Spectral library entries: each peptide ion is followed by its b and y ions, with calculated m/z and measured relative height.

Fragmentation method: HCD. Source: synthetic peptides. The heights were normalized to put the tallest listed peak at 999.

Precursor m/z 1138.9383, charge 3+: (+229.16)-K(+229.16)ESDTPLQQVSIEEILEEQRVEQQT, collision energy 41
120.066	10	y1+
248.124	30	y2+
294.218	20	b1++
358.739	100	b2++
402.255	20	b3++
459.768	999	b4++
510.292	420	b5++
558.819	230	b6++
587.428	130	b1+
615.361	490	b7++
679.390	669	b8++
716.471	70	b2+
743.419	410	b9++
760.395	90	y6+
792.953	80	b10++
803.503	30	b3+
836.470	60	b11++
888.453	130	y7+
918.530	539	b4+
957.533	20	b13++
1017.496	100	y8+
1019.577	180	b5+
1116.630	20	b6+
1146.539	80	y9+
1198.619	20	y20++
1229.714	110	b7+
1259.623	130	y10+
1357.773	60	b8+
1372.707	60	y11+
1485.831	20	b9+
1501.749	40	y12+
1630.792	50	y13+
1830.908	20	y15+

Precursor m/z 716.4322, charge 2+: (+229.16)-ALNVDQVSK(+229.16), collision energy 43
301.207	999	b1+
376.276	280	y1+
414.291	450	b2+
463.308	450	y2+
528.334	629	b3+
562.376	150	y3+
627.403	120	b4+
690.435	210	y4+
742.430	500	b5+
805.462	100	y5+
870.488	180	b6+
904.530	40	y6+
969.557	50	b7+
1018.573	40	y7+
1056.589	10	b8+
1131.657	30	y8+

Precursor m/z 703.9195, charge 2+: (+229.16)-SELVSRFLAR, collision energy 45
175.119	999	y1+
246.156	120	y2+
317.202	310	b1+
359.240	70	y3+
446.245	819	b2+
451.269	200	b6++
481.301	50	y8++
506.309	200	y4+
524.803	60	b7++
559.329	859	b3+
581.345	50	b8++
616.864	40	b9++
658.397	619	b4+
662.410	20	y5+
745.429	210	b5+
749.442	20	y6+
961.594	40	y8+
1048.599	60	b7+
1090.637	20	y9+
1161.683	50	b8+

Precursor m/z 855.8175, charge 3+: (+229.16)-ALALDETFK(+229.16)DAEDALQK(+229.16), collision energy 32
301.207	400	b1+
376.276	380	y1+
414.291	340	b2+
485.328	300	b3+
504.334	280	y2+
598.413	180	b4+
617.418	160	y3+
688.456	739	y4+
713.440	519	b5+
724.432	270	b9++
738.427	140	y9++
781.945	999	b10++
803.482	280	y5+
811.961	110	y10++
817.464	180	b11++
842.482	140	b6+
862.485	220	y11++
881.985	270	b12++
927.006	589	y12++
932.525	100	y6+
939.498	929	b13++
943.530	60	b7+
975.017	190	b14++
984.520	180	y13++
1003.562	360	y7+
1031.559	170	b15++
1041.062	170	y14++
1076.581	240	y15++
1090.598	30	b8+
1095.588	170	b16++
1118.589	120	y8+
1133.123	230	y16++
1877.990	20	b13+

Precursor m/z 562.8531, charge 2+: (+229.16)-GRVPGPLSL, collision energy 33
132.102	192	y1+
219.134	504	y2+
348.721	252	b5++
397.248	394	b6++
429.271	161	y4+
443.293	232	b2+
453.790	747	b7++
497.306	999	b8++
542.361	272	b3+
583.345	585	y6+
682.413	101	y7+
696.435	101	b5+
906.572	121	b7+

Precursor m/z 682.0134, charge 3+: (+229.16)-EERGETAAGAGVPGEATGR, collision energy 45
175.119	290	y1+
232.140	100	y2+
322.682	70	b3++
333.188	90	y3+
344.175	100	y7++
351.193	30	b4++
359.213	120	b1+
404.225	400	y4+
415.714	120	b5++
466.238	110	b6++
488.255	190	b2+
501.756	150	b7++
533.268	110	y5+
537.275	140	b8++
557.286	30	y13++
565.786	500	b9++
590.289	490	y6+
601.304	290	b10++
607.810	70	y14++
629.815	629	b11++
644.357	50	b3+
679.349	90	b12++
687.342	999	y7+
701.378	10	b4+
756.386	10	b14++
778.892	20	y17++
786.410	50	y8+
830.421	50	b5+
843.432	210	y9+
856.426	10	b16++
914.469	210	y10+
931.468	40	b6+
935.461	20	b18++
971.490	220	y11+
1002.505	50	b7+
1042.528	120	y12+
1073.542	40	b8+
1113.565	140	y13+
1130.564	90	b9+
1201.601	60	b10+
1214.612	80	y14+
1258.623	230	b11+
1357.691	20	b12+
1400.676	40	y16+

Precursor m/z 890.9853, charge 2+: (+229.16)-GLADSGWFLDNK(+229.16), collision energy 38
287.192	410	b1+
376.276	340	y1+
400.276	420	b2+
471.313	220	b3+
490.319	999	y2+
586.340	769	b4+
605.346	200	y3+
673.372	120	b5+
718.430	160	y4+
730.393	200	b6+
865.498	140	y5+
916.473	180	b7+
1051.577	30	y6+
1063.541	140	b8+
1108.599	50	y7+
1176.625	60	b9+
1195.631	140	y8+
1291.652	180	b10+
1310.658	40	y9+
1381.695	30	y10+
1405.695	20	b11+

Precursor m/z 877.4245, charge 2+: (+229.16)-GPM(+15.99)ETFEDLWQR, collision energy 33
175.119	330	y1+
287.192	250	b1+
303.178	50	y2+
489.257	60	y3+
602.341	999	y4+
660.322	50	b4+
717.368	160	y5+
734.332	30	y11++
761.370	40	b5+
846.410	200	y6+
993.479	80	y7+
1037.481	40	b7+
1094.526	100	y8+
1152.508	230	b8+
1223.569	40	y9+
1265.592	60	b9+
1579.730	20	b11+

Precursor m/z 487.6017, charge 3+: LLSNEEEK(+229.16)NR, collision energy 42
175.119	330	y1+
227.175	100	b2+
289.162	50	y2+
323.714	120	y3++
388.235	130	y4++
452.756	120	y5++
517.277	70	y6++
574.299	110	y7++
617.815	999	y8++
674.357	170	y9++
904.505	30	y5+

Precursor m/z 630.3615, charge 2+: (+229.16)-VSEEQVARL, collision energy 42
132.102	70	y1+
288.203	120	y2+
329.239	490	b1+
359.240	70	y3+
416.271	240	b2+
458.309	90	y4+
545.313	599	b3+
564.814	160	b8++
586.367	280	y5+
674.356	809	b4+
715.410	230	y6+
802.414	999	b5+
844.452	70	y7+
901.483	250	b6+
931.484	450	y8+
972.520	230	b7+

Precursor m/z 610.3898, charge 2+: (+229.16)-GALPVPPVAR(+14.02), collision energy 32
189.135	569	y1+
260.172	30	y2+
287.192	160	b1+
358.229	609	b2+
431.779	40	y8++
456.293	20	y4+
471.313	999	b3+
553.346	290	y5+
568.366	50	b4+
667.434	679	b5+
749.467	519	y7+
862.551	50	y8+
933.588	50	y9+